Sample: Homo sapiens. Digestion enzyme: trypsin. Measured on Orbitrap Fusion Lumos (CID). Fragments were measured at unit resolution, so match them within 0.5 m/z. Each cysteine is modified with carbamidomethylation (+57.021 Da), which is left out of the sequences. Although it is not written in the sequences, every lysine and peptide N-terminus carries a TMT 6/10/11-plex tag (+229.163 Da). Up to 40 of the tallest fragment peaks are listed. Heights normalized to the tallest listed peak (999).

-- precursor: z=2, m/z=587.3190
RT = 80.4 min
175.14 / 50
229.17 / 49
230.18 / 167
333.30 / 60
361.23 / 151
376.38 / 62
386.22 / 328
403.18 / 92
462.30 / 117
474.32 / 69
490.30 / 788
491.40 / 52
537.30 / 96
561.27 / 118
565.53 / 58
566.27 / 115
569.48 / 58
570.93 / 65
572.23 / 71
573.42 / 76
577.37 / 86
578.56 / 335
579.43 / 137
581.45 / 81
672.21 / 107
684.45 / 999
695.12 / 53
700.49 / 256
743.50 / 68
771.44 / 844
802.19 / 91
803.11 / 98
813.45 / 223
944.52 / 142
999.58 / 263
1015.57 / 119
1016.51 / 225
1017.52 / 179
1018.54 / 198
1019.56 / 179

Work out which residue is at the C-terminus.
Arginine, written R.

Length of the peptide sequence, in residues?
Length: 8 residues.

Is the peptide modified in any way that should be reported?
Modifications to report: none.

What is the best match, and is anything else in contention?
MEPLAPMR, 0.98

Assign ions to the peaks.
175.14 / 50 y1
229.17 / 49 unknown
230.18 / 167 unknown
333.30 / 60 a1
361.23 / 151 b1
376.38 / 62 unknown
386.22 / 328 y3-NH3
403.18 / 92 y3
462.30 / 117 a2
474.32 / 69 y4
490.30 / 788 b2
491.40 / 52 b2 iso1
537.30 / 96 unknown
561.27 / 118 unknown
565.53 / 58 unknown
566.27 / 115 unknown
569.48 / 58 unknown
570.93 / 65 unknown
572.23 / 71 unknown
573.42 / 76 unknown
577.37 / 86 unknown
578.56 / 335 p-H2O++
579.43 / 137 unknown
581.45 / 81 unknown
672.21 / 107 unknown
684.45 / 999 y6
695.12 / 53 unknown
700.49 / 256 b4
743.50 / 68 a5
771.44 / 844 b5
802.19 / 91 unknown
803.11 / 98 unknown
813.45 / 223 y7
944.52 / 142 unknown
999.58 / 263 b7
1015.57 / 119 unknown
1016.51 / 225 unknown
1017.52 / 179 unknown
1018.54 / 198 unknown
1019.56 / 179 unknown

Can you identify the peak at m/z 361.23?
The peak at m/z 361.23 belongs to b1, i.e. the first residue (M), charge 1+.

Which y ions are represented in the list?
y1, y3, y4, y6 and y7.

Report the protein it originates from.
Transmembrane protein 181 (TMEM181, Q9P2C4), residues 1 to 8.

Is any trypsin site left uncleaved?
There are none.